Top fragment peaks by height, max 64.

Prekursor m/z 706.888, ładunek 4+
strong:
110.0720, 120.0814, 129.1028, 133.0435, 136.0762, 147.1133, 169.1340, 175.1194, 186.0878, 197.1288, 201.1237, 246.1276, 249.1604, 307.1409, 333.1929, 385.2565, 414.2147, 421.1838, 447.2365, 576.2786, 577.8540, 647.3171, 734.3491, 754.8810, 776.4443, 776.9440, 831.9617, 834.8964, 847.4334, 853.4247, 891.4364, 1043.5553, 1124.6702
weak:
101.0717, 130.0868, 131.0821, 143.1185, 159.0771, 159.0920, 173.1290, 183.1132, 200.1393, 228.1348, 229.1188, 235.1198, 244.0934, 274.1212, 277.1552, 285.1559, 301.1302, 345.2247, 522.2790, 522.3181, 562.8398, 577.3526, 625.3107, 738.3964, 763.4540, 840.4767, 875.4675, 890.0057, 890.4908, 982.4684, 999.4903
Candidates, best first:
1. LDGSFK(gg)NAVVQGLEQPHGLVVHPLR	90%
PTMs: a diglycine remnant of ubiquitin on K6; Elemental formula: C126H202N38O36; Calculated mass: 2823.5144 Da; From protein: Prolow-density lipoprotein receptor-related protein 1 (LRP1, Q07954); Species: Homo sapiens; Precursor neutral mass: 2823.523 Da; Order not shown by the fragments: L1-D2, G3-V9, G12-Q15, P16-V21, P23-L24
Labelled peaks: immonium Q (101.07) | immonium H (110.07) | immonium F (120.08) | y1 (175.12) | a2 (201.12) | b2 (229.12) | int NAV (285.16) | y3 (385.26) | y4 (522.32) | y10++ (562.84) | y14++ (776.44) | y14++ iso1 (776.94) | y15-NH3++ (831.96) | y15++ (840.48) | y16++ (890.01) | y10 (1124.67)

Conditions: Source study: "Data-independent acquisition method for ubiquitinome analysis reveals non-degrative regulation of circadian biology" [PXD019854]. Source organism: Homo sapiens. Recorded for this sample: strain: U2OS; material: cells; treatment: MG132 (proteasome inhibitor); dose: 10 µM; time: 4 h; medium: DMEM with 10% fetal bovine serum; extract: diGly (K-ε-GG) antibody enrichment; fraction: pool P1. Digestion: trypsin. Measured on Q Exactive (HCD).